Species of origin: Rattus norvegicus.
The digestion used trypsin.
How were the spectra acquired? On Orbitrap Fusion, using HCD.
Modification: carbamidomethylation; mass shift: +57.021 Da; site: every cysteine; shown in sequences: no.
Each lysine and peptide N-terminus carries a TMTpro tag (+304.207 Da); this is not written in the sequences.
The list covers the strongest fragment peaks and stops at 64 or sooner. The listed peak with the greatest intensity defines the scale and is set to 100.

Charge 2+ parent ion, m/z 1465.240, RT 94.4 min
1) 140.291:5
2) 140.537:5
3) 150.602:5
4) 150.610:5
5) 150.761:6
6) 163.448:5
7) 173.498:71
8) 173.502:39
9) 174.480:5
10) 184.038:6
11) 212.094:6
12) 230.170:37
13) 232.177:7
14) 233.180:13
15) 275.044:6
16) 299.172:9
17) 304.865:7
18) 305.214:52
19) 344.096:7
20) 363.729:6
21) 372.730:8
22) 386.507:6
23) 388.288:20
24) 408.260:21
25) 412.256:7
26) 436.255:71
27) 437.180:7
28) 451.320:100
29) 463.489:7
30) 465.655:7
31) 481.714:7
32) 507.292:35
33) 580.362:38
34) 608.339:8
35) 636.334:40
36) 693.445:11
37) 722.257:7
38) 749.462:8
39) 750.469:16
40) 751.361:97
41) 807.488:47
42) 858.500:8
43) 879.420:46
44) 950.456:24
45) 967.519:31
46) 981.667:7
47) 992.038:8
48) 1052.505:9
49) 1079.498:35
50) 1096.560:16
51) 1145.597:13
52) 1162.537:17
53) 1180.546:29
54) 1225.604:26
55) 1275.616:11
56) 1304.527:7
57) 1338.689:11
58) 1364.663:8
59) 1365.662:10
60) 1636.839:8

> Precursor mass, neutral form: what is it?
Take the m/z, subtract 1.00728, multiply what remains by 2, and you get 2928.465 Da.

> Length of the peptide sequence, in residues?
The peptide has 21 residues.

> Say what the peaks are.
451.320 -> y1 +K, 580.362 -> y2 +E, 693.445 -> y3 +L, 750.469 -> y4 +G, 807.488 -> y5 +G, 967.519 -> y6 +C, 1096.560 -> y7 +E, 1225.604 -> y8 +E, 1338.689 -> y9 +I, 1636.839 -> y12 +ANL, 436.255 -> b1 +M, 507.292 -> b2 +A, 636.334 -> b3 +E, 751.361 -> b4 +D, 879.420 -> b5 +Q, 950.456 -> b6 +A, 1079.498 -> b7 +E, 1180.546 -> b8 +T, 1364.663 -> b10 +IA, 1162.537 -> b8-H2O, 1275.616 -> b9-H2O, 408.260 -> a1, 608.339 -> a3, 299.172 -> int IAN, 412.256 -> int IANL, 305.214 -> intact tag, 1365.662 -> b10+i

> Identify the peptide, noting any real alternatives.
- MAEDQAETIANLIEECGGLEK	confident

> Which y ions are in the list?
y1, y2, y3, y4, y5, y6, y7, y8, y9 and y12.